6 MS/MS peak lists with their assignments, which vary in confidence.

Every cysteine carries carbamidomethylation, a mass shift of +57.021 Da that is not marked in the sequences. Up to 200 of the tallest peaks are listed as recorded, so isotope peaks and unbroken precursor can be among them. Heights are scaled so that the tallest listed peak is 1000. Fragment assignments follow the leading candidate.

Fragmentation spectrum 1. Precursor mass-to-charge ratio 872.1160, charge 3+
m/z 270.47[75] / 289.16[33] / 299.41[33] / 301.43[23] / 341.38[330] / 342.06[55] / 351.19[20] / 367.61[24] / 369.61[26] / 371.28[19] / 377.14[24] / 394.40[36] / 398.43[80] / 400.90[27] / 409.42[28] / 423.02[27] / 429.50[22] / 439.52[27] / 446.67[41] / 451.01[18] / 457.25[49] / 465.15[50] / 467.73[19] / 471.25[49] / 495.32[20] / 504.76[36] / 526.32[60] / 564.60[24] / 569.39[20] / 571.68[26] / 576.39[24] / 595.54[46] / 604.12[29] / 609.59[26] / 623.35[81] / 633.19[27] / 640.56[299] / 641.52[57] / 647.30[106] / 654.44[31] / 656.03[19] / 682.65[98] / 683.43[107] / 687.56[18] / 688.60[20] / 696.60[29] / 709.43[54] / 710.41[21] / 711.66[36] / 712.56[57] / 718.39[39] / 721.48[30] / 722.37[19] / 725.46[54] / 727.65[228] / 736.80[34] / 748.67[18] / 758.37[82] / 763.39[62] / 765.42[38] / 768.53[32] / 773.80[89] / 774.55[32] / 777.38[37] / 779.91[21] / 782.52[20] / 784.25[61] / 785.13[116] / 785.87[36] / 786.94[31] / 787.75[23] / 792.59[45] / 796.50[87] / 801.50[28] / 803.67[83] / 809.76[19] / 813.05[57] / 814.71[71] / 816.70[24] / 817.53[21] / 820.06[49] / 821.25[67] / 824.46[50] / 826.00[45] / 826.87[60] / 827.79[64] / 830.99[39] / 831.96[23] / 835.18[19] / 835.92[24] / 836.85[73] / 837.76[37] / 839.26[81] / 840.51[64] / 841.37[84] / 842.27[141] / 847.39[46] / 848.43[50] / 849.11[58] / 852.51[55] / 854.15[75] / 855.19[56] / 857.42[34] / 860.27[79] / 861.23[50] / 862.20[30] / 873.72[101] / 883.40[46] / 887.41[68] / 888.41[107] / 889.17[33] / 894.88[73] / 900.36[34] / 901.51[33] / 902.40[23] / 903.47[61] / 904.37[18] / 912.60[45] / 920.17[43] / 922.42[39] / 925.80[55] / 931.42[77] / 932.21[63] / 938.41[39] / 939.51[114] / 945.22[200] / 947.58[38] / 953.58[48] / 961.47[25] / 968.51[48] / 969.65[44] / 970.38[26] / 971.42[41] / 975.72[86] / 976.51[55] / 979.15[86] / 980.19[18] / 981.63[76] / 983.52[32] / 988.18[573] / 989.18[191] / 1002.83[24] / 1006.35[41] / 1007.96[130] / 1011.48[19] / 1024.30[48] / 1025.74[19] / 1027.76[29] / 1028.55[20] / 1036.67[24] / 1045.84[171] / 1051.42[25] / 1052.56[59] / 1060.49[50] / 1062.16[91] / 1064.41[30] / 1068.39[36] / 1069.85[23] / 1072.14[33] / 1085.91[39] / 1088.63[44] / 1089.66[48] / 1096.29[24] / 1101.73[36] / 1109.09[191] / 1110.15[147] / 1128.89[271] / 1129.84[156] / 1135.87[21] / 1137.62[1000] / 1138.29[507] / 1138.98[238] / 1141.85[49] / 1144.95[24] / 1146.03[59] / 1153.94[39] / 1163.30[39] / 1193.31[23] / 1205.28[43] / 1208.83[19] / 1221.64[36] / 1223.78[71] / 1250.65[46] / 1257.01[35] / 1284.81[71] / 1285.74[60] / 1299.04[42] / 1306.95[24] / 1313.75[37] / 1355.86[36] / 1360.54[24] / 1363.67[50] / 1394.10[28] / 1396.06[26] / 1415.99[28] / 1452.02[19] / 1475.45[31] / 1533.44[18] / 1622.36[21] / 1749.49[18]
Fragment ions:
ion	m/z
b19 2+	988.18
y3	341.38
y6	640.56
b22-H2O 2+	1128.89
y7	727.65
b21 2+	1109.09
b17 2+ or y18-H3PO4 2+	888.41
b13 2+	682.65
b19-H2O 2+	979.15
b17-H3PO4 2+	839.26
y6-NH3	623.35
y4	398.43
y6 isotope	641.52
b11	1221.64
Match: IDQAAENS[Phospho]KALAAVQALLSNQGPPK (very strong, 98%)
Formula: C109H185N32O40P
Explained intensity: 20%

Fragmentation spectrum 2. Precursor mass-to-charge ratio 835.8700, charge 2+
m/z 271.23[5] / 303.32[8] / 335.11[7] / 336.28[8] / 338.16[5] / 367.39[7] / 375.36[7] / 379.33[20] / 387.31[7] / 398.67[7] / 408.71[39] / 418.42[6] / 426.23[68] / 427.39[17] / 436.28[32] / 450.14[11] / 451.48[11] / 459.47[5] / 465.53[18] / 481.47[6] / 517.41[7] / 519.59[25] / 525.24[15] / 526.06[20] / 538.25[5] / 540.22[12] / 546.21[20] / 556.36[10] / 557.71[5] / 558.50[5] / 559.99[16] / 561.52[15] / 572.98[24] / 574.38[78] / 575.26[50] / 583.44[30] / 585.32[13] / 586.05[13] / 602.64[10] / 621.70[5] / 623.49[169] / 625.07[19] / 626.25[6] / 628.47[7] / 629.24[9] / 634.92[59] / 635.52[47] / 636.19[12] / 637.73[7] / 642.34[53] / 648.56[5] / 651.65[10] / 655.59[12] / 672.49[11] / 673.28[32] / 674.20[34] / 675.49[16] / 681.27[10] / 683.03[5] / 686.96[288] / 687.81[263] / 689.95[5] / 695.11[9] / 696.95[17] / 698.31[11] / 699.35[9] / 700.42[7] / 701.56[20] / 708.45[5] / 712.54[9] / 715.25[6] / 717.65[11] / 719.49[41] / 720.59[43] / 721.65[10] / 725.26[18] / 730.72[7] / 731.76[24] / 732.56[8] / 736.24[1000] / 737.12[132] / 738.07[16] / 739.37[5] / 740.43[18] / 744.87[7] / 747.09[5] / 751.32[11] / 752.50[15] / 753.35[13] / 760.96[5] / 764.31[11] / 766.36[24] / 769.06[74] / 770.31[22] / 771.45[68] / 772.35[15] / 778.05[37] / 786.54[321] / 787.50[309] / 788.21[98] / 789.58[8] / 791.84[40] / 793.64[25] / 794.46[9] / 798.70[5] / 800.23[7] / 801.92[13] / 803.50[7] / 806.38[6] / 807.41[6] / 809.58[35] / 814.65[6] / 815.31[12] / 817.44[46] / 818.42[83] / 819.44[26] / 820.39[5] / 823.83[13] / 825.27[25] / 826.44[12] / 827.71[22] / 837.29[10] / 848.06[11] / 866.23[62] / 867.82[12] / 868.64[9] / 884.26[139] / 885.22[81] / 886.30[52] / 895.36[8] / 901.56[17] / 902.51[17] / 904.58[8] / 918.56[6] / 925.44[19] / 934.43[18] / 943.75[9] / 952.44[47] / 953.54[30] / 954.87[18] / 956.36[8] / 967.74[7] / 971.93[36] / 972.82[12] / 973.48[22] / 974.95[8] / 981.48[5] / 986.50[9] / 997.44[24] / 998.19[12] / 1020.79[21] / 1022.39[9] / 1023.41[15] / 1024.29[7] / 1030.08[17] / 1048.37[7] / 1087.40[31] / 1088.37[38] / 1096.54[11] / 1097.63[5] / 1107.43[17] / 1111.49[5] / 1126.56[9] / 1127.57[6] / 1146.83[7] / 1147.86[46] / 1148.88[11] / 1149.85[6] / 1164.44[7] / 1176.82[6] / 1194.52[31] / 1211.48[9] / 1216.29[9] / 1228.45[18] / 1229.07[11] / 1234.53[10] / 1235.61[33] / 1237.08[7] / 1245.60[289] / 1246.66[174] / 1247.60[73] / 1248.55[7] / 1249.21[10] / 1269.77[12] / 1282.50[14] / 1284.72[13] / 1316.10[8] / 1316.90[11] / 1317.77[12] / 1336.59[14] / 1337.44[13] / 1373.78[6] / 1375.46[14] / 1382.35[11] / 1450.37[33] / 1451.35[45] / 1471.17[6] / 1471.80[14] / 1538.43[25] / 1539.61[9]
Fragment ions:
ion	m/z
y14 2+	736.24
precursor-H3PO4 2+	786.54
y11	1245.60
y14-H3PO4 2+	686.96
y11 isotope	1246.66
y11 2+	623.49
y11-H3PO4 2+	574.38
y7	771.45
b5	426.23
y8	952.44
b8	719.49
y6	674.20
y7-H3PO4	673.28
b13-H3PO4	1194.52
b10	997.44
y3	379.33
b8-H2O	701.56
b5 isotope	427.39
y7 isotope	772.35
Match: SIPGAPPVT[Phospho]PAGS[Phospho]FGR (very strong, 99%)
Formula: C68H109N19O26P2
Explained intensity: 42%

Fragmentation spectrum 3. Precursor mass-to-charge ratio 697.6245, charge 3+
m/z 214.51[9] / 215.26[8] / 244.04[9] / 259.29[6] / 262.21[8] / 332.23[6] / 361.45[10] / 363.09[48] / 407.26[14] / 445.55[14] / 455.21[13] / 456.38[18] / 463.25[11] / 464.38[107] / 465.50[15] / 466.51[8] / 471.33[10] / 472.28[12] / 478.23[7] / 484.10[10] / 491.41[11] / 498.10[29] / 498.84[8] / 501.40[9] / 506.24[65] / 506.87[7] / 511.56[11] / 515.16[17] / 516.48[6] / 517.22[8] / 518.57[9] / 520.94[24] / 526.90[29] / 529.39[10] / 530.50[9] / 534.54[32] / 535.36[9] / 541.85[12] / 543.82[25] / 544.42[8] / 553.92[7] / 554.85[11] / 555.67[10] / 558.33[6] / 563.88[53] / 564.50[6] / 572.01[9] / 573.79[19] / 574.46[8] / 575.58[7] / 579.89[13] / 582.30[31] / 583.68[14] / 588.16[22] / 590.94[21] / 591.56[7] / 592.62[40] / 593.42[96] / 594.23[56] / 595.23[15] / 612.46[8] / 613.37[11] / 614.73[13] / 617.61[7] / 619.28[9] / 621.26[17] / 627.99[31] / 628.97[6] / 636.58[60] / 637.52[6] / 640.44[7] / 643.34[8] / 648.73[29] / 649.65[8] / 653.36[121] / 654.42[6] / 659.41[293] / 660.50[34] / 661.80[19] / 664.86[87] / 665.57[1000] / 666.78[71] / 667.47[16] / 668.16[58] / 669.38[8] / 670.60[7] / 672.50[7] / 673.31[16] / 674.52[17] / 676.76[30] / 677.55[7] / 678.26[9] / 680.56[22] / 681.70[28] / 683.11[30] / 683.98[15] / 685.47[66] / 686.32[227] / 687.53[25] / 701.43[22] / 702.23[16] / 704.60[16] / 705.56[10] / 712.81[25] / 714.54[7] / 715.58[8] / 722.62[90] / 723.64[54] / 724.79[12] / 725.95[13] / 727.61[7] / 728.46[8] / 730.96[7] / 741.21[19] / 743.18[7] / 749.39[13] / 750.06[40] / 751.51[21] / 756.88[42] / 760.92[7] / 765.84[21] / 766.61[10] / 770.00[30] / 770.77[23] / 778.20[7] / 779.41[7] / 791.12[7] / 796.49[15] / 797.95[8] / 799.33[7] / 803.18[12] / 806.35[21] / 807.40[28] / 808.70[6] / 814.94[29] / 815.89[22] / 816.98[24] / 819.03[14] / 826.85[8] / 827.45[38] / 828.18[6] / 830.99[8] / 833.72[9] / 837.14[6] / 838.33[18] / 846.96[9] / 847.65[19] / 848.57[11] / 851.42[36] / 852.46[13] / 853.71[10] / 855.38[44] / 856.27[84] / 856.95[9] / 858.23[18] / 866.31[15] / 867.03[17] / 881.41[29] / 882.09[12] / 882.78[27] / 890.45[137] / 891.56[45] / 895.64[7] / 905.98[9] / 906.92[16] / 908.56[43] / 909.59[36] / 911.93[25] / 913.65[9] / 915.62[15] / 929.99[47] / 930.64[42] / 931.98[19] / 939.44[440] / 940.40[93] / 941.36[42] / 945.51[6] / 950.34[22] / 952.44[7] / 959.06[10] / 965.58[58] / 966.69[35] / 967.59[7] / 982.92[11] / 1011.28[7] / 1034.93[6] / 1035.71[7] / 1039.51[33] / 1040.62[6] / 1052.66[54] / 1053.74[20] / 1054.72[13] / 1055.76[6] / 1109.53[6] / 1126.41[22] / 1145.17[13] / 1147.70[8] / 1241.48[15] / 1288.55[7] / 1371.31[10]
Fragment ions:
ion	m/z
y4	464.38
y5	593.42
y6	722.62
b13 2+	685.47
b13-H3PO4 2+	636.58
y9	965.58
y6 isotope	723.64
y10	1052.66
b10 2+	563.88
y8	908.56
b14 2+	750.06
y7	851.42
y9 isotope	966.69
b9	1039.51
y14 2+	770.00
y10 2+	526.90
b10	1126.41
y11 2+	590.94
y10 isotope	1053.74
y4 isotope	465.50
y7 isotope	852.46
b9 isotope	1040.62
Match: T[Phospho]LSGNDKDQSGGEEETTSR (weak, 60%) / TLS[Phospho]GNDKDQSGGEEETTSR (weak, 40%)
The fragments leave the site open.

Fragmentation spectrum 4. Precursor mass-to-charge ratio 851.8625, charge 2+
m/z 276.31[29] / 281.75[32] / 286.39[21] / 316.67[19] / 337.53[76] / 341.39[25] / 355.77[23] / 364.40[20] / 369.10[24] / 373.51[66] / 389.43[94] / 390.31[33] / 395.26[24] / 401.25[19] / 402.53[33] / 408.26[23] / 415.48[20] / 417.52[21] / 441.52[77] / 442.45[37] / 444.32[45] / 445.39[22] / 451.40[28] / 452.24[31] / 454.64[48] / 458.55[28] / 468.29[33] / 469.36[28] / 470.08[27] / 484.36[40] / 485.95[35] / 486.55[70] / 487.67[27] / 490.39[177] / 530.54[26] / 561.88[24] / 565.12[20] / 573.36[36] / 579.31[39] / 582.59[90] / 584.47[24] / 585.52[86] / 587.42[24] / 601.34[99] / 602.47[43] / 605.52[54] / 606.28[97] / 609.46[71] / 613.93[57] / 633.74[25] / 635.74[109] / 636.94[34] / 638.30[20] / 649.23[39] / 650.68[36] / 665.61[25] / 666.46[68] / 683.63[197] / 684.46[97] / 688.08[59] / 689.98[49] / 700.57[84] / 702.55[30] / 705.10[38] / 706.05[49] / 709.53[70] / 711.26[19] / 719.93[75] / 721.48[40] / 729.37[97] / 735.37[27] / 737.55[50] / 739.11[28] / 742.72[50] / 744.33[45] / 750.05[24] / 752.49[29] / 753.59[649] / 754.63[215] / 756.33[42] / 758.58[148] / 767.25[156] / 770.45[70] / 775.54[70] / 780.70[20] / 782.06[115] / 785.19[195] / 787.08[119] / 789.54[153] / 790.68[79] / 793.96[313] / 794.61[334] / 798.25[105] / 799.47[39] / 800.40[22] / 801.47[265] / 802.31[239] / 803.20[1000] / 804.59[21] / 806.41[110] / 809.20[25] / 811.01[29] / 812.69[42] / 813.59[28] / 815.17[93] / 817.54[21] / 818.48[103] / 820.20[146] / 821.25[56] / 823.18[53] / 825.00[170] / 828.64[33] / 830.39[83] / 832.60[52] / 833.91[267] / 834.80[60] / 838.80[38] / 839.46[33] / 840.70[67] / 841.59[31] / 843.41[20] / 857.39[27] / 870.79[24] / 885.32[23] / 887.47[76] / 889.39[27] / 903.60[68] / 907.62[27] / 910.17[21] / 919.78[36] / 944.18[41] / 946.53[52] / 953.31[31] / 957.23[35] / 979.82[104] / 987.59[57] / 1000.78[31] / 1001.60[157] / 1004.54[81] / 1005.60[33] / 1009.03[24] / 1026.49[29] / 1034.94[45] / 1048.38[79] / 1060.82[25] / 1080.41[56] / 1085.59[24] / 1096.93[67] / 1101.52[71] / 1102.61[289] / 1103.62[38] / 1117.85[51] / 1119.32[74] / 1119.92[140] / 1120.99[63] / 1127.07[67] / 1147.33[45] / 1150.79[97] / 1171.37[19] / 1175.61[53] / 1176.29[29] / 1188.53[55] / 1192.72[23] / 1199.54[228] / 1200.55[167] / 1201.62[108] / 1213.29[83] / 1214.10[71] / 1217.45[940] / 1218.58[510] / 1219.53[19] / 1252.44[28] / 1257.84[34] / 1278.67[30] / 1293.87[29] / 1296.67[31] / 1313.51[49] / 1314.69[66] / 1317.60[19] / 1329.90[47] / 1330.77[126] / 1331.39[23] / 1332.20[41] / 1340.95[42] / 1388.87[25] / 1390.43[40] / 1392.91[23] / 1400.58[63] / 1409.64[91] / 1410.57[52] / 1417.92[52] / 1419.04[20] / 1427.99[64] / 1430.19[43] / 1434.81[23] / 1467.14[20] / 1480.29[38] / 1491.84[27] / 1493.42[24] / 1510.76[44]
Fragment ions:
ion	m/z
precursor-H3PO4 2+	803.20
y10	1217.45
y14-H3PO4 2+	753.59
y10 isotope	1218.58
y9	1102.61
y10-H2O	1199.54
y4	490.39
y10-H2O isotope	1200.55
y8	1001.60
y13 2+	767.25
y7-H3PO4	789.54
y11	1330.77
b6	601.34
y3	389.43
b13-H2O	1409.64
y12-H2O 2+	700.57
y9-H3PO4	1004.54
y7-H3PO4 isotope	790.68
y7	887.47
y8-H3PO4	903.60
b12	1314.69
y5	605.52
b14-H2O	1510.76
b6 isotope	602.47
y9 isotope	1103.62
y9-H3PO4 isotope	1005.60
y3 isotope	390.31
y2	276.31
y13-H3PO4	1434.81
b3	286.39
Match: VADSIDTNS[Phospho]DDTLTR (very strong, 98%)
Formula: C64H108N19O33P
Explained intensity: 37%

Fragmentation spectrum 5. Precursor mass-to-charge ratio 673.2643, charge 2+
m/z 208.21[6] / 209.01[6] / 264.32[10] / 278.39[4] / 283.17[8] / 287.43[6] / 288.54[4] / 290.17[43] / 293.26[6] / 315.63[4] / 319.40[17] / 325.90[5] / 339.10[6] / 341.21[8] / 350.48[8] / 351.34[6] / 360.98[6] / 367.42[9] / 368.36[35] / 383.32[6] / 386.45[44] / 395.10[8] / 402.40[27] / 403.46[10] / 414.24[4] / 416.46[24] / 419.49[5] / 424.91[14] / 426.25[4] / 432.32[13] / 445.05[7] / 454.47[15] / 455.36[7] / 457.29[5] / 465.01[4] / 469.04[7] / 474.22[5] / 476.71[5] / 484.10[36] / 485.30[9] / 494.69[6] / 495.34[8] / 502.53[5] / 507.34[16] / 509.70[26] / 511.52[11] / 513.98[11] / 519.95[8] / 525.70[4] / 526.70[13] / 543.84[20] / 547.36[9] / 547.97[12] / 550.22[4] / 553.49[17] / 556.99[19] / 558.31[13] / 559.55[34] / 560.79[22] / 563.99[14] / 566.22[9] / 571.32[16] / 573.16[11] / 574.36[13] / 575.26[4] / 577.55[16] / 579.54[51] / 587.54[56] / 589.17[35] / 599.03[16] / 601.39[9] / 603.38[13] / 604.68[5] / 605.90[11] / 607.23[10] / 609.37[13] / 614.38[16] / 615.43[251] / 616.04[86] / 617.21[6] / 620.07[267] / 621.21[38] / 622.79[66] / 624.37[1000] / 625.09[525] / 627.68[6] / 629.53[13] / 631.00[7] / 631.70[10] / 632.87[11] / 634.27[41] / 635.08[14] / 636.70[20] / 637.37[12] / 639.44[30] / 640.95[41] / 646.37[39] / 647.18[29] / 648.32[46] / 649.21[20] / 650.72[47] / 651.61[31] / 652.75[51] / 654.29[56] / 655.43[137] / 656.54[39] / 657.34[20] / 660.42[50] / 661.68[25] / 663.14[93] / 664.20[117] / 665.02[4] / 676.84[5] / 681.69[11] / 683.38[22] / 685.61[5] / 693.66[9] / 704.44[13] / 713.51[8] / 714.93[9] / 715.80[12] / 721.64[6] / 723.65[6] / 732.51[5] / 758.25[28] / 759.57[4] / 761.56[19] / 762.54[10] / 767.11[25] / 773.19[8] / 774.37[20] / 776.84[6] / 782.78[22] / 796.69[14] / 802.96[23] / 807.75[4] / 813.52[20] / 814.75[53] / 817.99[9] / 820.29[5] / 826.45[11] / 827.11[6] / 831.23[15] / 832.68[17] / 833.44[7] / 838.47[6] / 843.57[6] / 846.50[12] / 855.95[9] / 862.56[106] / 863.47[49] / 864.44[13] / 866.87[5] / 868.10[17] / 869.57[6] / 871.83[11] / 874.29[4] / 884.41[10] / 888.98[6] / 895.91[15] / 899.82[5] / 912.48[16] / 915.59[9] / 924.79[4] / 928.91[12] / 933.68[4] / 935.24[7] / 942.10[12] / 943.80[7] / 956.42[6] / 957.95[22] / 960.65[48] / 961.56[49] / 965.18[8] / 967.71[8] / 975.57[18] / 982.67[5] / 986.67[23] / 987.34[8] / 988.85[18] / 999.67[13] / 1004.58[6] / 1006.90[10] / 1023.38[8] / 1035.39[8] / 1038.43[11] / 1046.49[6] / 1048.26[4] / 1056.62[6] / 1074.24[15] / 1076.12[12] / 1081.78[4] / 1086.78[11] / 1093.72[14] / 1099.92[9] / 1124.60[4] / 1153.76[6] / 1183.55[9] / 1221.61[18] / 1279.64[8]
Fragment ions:
ion	m/z
y4	624.37
y6	862.56
precursor-H2O 2+	663.14
y9 2+	616.04
b6-H3PO4	622.79
y7	961.56
y2	290.17
y5-NH3	774.37
Match: IRIVAS[Phospho]S[Phospho]S[Phospho]DR picked at isotope +2 (weak, 60%) / other (weak, 40%)

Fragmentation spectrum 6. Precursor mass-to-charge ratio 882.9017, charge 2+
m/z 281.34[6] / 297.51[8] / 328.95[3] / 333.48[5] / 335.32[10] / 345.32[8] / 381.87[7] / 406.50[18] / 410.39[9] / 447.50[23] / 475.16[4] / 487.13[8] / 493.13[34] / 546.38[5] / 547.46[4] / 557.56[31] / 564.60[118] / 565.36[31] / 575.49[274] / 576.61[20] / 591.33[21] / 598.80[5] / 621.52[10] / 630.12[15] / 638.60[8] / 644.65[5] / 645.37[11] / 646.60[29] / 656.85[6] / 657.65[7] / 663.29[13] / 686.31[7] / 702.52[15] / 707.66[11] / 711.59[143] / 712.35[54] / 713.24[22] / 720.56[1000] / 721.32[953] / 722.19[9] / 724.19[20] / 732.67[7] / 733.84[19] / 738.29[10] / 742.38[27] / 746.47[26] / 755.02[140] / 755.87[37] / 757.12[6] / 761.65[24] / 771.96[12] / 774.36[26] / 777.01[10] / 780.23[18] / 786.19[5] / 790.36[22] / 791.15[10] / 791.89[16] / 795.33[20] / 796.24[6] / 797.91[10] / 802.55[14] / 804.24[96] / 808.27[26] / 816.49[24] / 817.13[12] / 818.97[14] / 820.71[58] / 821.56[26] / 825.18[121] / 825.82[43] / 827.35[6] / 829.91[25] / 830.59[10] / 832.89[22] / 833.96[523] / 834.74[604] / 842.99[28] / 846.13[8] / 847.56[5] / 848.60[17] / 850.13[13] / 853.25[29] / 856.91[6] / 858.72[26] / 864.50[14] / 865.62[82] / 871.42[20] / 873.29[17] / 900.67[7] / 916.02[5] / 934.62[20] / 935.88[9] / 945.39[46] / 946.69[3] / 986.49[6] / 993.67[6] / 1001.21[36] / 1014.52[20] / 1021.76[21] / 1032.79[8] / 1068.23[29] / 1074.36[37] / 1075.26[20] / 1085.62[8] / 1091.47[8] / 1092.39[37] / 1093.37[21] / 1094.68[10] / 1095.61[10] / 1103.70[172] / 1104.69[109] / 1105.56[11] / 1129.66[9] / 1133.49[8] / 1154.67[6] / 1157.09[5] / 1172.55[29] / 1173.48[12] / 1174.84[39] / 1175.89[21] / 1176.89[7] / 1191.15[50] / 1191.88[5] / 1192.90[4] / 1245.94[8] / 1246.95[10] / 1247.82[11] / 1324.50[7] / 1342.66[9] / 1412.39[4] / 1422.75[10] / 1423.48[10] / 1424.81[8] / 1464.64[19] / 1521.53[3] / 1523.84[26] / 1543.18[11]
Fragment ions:
ion	m/z
y15 2+	720.56
precursor-H3PO4 2+	833.96
y5	575.49
y11	1103.70
y15-H2O 2+	711.59
y16-H3PO4 2+	755.02
b7-H3PO4	564.60
y11 isotope	1104.69
y16 2+	804.24
y8	820.71
b10	945.39
y12	1174.84
y5-H2O	557.56
b13-H2O	1172.55
y6	646.60
y8 isotope	821.56
b12-H3PO4	1021.76
y12 isotope	1175.89
b6	591.33
b11-H3PO4	934.62
y5 isotope	576.61
b13-H2O isotope	1173.48
Match: SAS[Phospho]PPAAPADSSAPPHPK (very strong, 98%)
Formula: C73H114N21O28P
Explained intensity: 47%

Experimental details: The sample was taken from Arabidopsis thaliana. The study identifies Arabidopsis proteins whose phosphorylation changes quickly after hyperosmotic stress (5 min of 0.3 M mannitol). Discovery runs used reciprocal 15N metabolic labeling, each run mixing a treated and a control sample. SCX fractions of the soluble fraction were TiO2-enriched and analysed on an LTQ Orbitrap; targeted SRM validation was done separately. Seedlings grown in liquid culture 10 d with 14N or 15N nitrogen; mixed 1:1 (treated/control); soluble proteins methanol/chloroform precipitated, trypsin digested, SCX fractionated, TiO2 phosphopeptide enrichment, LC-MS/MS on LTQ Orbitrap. Instrument used: LTQ Orbitrap. MS2 resolution: low (0.5 m/z tolerance).